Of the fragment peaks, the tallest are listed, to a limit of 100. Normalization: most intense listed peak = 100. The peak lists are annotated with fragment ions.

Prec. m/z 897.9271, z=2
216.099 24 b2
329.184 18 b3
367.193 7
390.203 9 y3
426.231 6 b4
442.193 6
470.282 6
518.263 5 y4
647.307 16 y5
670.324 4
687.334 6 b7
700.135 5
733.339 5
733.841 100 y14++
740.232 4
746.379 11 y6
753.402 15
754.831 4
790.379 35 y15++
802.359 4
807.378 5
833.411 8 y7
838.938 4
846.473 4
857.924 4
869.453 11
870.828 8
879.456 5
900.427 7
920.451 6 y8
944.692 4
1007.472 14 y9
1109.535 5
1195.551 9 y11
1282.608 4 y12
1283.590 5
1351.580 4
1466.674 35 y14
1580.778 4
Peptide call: SQLPSSSTSSSVEQQSR
Chance of being right: 99%
Mods: none; Error: +0.3 ppm; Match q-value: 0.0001; Order not fixed by the main ion series: S1-Q2, Q15-R17

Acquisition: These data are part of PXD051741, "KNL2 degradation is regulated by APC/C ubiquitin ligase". The sample was taken from Arabidopsis thaliana. Sample conditions: extract: IgG bead affinity purification, in-gel tryptic digest. The enzyme used for digestion was trypsin. Instrument used: maXis.